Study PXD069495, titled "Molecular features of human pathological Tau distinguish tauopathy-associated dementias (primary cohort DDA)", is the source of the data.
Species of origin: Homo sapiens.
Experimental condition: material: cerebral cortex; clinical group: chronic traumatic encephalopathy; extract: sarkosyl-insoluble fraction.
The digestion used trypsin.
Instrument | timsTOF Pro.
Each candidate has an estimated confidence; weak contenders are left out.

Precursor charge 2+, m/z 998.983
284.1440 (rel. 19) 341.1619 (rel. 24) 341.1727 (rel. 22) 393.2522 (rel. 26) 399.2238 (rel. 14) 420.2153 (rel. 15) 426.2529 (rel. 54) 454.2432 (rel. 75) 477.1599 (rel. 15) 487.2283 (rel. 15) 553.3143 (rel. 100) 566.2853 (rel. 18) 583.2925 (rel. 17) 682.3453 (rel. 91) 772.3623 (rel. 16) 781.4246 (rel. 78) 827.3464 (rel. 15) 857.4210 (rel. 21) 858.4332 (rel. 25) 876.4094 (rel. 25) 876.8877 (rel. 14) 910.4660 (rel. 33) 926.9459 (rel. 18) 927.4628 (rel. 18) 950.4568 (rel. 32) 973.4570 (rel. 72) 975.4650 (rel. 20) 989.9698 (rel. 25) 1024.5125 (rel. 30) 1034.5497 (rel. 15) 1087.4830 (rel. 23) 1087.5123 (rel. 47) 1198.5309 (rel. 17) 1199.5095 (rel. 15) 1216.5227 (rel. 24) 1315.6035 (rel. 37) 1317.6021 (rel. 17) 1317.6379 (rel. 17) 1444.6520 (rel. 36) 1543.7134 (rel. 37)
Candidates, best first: {"PWGIVEVENPGHC(pam)DFVK": "99%"}
PTMs: propionamide on C13
Explained intensity: 78%
Bond coverage: 11 of 16
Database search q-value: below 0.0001
From protein: Septin-4 (SEPTIN4, O43236)
Organism: Homo sapiens
Neutral mass: 1995.951 Da
Peptide ends: one end was not made by the enzyme
Stretches of unproven order: G11-D14, F15-K17
Fragment matches: b5 (553.3143) | b6 (682.3453) | b7 (781.4246) | b4 (454.2432) | y8 (973.4570) | a4 (426.2529) | y9 (1087.5123) | y13 (1543.7134) | y11 (1315.6035) | y12 (1444.6520) | b8 (910.4660) | y16 2+ (950.4568) | b9 (1024.5125) | y3 (393.2522) | parent-H2O 2+ (989.9698) | y7 (876.4094) | y10 (1216.5227) | b3 (341.1619) | y15 2+ (857.4210) | b2 (284.1440) | y10-H2O (1198.5309) | y13 2+ (772.3623) | y8 2+ (487.2283) | y10-NH3 (1199.5095) | int(GIVE) (399.2238)